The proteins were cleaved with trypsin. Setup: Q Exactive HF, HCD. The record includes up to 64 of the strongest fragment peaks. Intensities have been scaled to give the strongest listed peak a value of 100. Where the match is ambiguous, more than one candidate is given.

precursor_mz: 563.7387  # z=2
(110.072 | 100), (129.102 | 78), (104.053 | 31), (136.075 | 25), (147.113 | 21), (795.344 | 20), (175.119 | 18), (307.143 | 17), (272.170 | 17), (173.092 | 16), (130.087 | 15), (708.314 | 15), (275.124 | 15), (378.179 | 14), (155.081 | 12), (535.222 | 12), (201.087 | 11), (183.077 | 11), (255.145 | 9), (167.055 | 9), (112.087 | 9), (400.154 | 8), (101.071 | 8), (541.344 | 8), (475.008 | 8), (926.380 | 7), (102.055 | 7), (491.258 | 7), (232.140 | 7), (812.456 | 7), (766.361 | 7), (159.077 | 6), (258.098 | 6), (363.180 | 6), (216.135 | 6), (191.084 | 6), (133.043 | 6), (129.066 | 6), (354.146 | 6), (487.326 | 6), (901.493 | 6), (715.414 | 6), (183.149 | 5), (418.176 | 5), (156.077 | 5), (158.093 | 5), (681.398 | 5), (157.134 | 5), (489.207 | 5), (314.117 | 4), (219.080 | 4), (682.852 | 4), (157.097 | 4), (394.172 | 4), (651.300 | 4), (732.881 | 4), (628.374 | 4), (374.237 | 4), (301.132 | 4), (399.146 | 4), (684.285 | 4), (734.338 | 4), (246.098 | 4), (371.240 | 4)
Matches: {"EAMSGC[+57.0215]LAC[+57.0215]K": 0.99}
Mods: carbamidomethylation on C6 and carbamidomethylation on C9
Formula: C43H75N13O16S3
Precursor mass error: +1.0 ppm
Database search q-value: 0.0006
Measured neutral mass: 1125.463 Da
Order not fixed by the main ion series: E1-A2
Fragment matches: 102.06: a1, 104.05: imm(M), 129.10: y1-H2O, 130.09: y1-NH3, 133.04: imm(C(cam)), 147.11: y1, 173.09: a2, 183.08: b2-H2O, 201.09: b2, 307.14: y2, 314.12: b3-H2O, 378.18: y3, 418.18: SGC[+57.0215]L internal, 491.26: y4, 651.30: y5, 708.31: y6, 795.34: y7, 926.38: y8